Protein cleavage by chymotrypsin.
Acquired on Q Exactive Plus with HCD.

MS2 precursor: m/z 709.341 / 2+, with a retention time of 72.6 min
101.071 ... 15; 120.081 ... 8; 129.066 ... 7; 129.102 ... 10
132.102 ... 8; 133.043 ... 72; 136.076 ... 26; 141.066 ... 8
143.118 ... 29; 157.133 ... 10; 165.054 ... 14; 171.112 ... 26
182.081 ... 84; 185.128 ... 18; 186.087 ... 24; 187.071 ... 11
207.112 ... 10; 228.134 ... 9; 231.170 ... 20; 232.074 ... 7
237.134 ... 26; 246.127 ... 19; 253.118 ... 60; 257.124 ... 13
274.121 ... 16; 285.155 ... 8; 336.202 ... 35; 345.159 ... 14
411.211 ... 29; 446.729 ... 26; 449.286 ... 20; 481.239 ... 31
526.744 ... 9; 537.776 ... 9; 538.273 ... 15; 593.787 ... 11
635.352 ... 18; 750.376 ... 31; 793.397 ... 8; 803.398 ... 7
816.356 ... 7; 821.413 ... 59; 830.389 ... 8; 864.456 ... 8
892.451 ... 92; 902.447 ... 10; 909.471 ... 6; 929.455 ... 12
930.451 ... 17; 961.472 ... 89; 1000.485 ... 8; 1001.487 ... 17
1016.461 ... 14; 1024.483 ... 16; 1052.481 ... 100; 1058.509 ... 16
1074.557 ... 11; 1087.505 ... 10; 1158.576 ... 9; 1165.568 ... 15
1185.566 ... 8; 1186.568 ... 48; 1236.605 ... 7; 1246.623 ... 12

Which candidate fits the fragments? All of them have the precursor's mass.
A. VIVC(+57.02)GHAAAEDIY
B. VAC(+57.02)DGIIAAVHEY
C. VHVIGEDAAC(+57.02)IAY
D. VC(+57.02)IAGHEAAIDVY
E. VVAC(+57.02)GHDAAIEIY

Option: C; peptide: VHVIGEDAAC(+57.02)IAY. A count of matched b and y ions gives 2 for A, 3 for B, 15 for C, 3 for D and 2 for E.

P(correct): 99%
Annotation: 182.081 (y1), 253.118 (y2), 237.134 (b2), 336.202 (b3), 449.286 (b4), 635.352 (b6), 750.376 (b7), 821.413 (b8), 411.211 (b8++), 892.451 (b9), 446.729 (b9++), 1052.481 (b10), 526.744 (b10++), 1165.568 (b11), 1236.605 (b12), 803.398 (b8-H2O), 864.456 (a9), 1024.483 (a10), 143.118 (int IG-CO), 157.133 (int IA-CO), 171.112 (int IG), 185.128 (int IA), 187.071 (int GE), 232.074 (int AC(+57.02)), 246.127 (int C(+57.02)I-CO), 274.121 (int C(+57.02)I), 345.159 (int AC(+57.02)I), 133.043 (imm. C(cam)), 136.076 (imm. Y)